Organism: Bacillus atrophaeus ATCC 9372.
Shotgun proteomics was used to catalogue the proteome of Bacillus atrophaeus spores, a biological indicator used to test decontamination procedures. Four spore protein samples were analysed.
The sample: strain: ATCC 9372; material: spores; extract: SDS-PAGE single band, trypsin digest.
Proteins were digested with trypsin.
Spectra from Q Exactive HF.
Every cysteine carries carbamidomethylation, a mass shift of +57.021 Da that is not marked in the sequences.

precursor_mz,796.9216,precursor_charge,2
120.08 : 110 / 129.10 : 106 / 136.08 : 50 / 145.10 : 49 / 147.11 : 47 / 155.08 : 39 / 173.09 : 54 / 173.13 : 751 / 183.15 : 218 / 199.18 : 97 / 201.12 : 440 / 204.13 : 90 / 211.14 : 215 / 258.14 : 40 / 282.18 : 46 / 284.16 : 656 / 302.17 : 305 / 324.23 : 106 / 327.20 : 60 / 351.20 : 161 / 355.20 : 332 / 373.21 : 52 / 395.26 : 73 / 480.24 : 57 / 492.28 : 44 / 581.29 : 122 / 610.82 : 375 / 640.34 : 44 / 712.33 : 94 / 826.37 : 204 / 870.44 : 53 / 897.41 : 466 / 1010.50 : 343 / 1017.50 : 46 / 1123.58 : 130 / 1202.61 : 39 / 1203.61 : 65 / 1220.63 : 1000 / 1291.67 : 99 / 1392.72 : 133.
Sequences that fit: {"SITAPLLANMTEFGK": "confident, 99%"}
PTMs: none | Formula: C71H117N17O22S | Precursor error: +0.4 ppm | Cleavages seen: 13 of 14 | Protein: Methylisocitrate lyase (BATR1942_10365, A0ABM5LYM6) | Residues: 206-220 | Order not fixed by the main ion series: S1-I2
Annotated peaks: 120.08 [imm. F] | 129.10 [y1-H2O] | 145.10 [int TA-CO] | 147.11 [y1] | 155.08 [int TA-H2O] | 173.09 [int TA] | 173.13 [a2] | 183.15 [int PL-CO] | 201.12 [b2] | 204.13 [y2] | 211.14 [int PL] | 282.18 [int APL] | 284.16 [b3-H2O] | 302.17 [b3] | 324.23 [int PLL] | 351.20 [y3] | 355.20 [b4-H2O] | 373.21 [b4] | 395.26 [int APLL] | 480.24 [y4] | 581.29 [y5] | 610.82 [y11 2+] | 640.34 [int PLLANM] | 712.33 [y6] | 826.37 [y7] | 897.41 [y8] | 1010.50 [y9] | 1123.58 [y10] | 1203.61 [y11-NH3] | 1220.63 [y11] | 1291.67 [y12] | 1392.72 [y13]